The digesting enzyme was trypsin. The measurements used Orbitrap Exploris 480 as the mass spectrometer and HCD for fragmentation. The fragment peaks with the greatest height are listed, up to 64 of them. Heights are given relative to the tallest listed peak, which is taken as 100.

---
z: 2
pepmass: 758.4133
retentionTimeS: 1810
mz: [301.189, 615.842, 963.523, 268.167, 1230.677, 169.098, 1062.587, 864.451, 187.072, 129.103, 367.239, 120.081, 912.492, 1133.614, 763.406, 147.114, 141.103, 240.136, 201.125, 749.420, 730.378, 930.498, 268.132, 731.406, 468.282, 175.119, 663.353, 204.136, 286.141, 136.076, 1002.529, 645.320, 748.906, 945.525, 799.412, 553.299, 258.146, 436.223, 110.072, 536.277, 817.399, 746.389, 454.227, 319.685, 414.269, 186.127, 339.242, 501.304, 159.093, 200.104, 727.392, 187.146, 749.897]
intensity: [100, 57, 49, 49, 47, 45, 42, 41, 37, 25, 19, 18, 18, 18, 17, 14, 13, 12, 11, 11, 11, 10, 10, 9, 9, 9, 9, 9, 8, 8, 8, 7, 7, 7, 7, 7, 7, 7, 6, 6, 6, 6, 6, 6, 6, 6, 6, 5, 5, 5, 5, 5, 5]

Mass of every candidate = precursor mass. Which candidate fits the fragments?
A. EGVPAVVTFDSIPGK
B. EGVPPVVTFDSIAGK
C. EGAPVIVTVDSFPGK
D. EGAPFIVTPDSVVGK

Selected: A, EGVPAVVTFDSIPGK. Matched b and y fragment ions: 16 for A, 7 for B, 6 for C and 4 for D.

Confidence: very strong, 99%
What each peak is: 120.081: imm. F; 129.103: y1-H2O; 141.103: internal PA-CO; 147.114: y1; 169.098: internal PA; 187.072: b2; 201.125: internal VT; 204.136: y2; 258.146: a3; 268.132: b3-H2O; 268.167: internal VPA; 286.141: b3; 301.189: y3; 414.269: y4; 436.223: b5-H2O; 454.227: b5; 468.282: internal PAVVT; 501.304: y5; 553.299: b6; 615.842: y12++; 749.897: parent-NH3++; 763.406: y7; 864.451: y8; 963.523: y9; 1062.587: y10; 1133.614: y11; 1230.677: y12